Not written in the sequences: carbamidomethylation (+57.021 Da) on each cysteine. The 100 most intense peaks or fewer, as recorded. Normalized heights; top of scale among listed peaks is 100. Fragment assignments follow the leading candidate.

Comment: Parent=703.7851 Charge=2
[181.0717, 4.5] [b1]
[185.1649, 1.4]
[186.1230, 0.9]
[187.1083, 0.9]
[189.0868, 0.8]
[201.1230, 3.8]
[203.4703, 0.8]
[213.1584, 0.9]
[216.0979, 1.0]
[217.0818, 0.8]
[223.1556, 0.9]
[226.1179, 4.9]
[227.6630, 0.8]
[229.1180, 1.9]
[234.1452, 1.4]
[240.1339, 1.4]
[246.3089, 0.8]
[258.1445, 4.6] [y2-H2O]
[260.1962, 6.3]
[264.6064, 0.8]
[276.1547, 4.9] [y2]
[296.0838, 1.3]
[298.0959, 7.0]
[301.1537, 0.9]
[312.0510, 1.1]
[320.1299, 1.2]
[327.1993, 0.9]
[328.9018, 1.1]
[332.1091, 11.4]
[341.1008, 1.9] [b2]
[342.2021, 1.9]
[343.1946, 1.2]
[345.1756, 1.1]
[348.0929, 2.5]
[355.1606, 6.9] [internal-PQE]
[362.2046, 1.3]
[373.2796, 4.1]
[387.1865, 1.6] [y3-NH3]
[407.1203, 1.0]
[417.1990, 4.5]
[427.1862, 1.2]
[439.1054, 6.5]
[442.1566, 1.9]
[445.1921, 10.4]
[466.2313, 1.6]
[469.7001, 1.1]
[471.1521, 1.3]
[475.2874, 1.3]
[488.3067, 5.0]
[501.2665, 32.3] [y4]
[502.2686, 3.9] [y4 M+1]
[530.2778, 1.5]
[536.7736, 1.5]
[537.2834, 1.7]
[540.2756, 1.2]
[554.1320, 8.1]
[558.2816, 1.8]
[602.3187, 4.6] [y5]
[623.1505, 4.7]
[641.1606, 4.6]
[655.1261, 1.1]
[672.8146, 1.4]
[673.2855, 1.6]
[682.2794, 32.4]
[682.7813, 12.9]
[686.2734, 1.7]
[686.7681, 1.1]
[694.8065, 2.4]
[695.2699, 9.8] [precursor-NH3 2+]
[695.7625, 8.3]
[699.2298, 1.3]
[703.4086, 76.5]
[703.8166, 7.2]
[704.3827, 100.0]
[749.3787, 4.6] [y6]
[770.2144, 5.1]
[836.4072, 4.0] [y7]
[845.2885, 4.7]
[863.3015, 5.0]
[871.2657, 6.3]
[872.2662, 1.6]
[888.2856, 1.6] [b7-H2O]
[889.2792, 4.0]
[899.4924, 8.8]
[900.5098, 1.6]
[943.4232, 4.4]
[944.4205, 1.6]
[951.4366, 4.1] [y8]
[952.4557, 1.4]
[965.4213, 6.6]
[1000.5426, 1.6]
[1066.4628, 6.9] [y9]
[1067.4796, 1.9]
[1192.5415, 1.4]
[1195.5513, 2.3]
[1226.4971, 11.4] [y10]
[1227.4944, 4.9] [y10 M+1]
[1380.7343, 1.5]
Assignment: [Carbamyl]-HCDDSFTPQEK [firm]
PTMs: carbamylation on the N-terminus
Molecular formula: C57H83N17O23S
Precursor error: -0.9 ppm
Cleavages seen: 8 of 10
From protein: Oxygen-dependent coproporphyrinogen-III oxidase, mitochondrial (CPOX, P36551)
Residues: 372-382
Stretches of unproven order: P8-Q9, E10-K11

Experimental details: Taxonomy: Homo sapiens. Conditions of this sample: run type: fraction series; material: cell lysate tryptic digest; method: 2D SCX-RP UHPLC-MS/MS, long gradients; fraction: SCX 10 mM salt step. Digestion was done with trypsin. These are HCD spectra.